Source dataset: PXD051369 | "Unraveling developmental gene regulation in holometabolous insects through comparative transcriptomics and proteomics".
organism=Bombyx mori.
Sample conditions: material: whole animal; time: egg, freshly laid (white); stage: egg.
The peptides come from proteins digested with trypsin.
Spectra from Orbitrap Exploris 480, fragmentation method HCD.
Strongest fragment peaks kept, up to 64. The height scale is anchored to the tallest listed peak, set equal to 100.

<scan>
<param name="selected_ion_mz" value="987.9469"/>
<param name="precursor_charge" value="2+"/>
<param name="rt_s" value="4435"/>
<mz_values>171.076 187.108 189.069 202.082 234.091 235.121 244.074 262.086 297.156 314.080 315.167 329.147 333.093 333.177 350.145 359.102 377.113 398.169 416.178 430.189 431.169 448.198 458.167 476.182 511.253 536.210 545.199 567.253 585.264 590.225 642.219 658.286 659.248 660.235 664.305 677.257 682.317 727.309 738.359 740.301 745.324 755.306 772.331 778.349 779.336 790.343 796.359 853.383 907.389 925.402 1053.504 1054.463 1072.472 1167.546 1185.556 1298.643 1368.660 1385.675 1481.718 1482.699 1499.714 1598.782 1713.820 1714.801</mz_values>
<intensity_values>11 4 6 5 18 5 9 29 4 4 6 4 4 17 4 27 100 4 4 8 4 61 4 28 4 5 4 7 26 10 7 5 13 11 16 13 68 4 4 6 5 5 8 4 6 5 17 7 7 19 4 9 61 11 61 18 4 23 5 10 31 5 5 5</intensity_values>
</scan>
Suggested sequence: C[+57.0215]TDVNSIIFENPHN[+0.9840]GEK
Posterior probability: 99%
Formula: C83H127N23O31S; Calculated monoisotopic mass: 1973.8789 Da; Matched intensity: 81%; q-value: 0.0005; Protein: Apolipophorin protein (I, G1UIS8); Residues: 270-286; Organism: Bombyx mori; Observed mass: 1973.879 Da; Residues whose order the peaks leave open: C1-T2, H13-N14, G15-K17
Peak labels:
mz,ion
202.08,int NS
234.09,a2
235.12,int PH
244.07,b2-H2O
262.09,b2
315.17,y3-H2O
329.15,int DVN
333.18,y3
350.15,int PHN[+0.9840]
359.10,b3-H2O
377.11,b3
416.18,int DVNS
430.19,y4-H2O
458.17,b4-H2O
476.18,b4
536.21,int PHN[+0.9840]GE
567.25,y5-H2O
585.26,y5
590.23,b5
659.25,b6-H2O
660.24,b6-NH3
664.31,y6-H2O
677.26,b6
682.32,y6
772.33,b7-H2O
778.35,y7-H2O
779.34,y7-NH3
790.34,b7
796.36,y7
907.39,y8-H2O
925.40,y8
1054.46,y9-H2O
1072.47,y9
1167.55,y10-H2O
1185.56,y10
1298.64,y11
1385.68,y12
1482.70,y13-NH3
1499.71,y13
1598.78,y14
1713.82,y15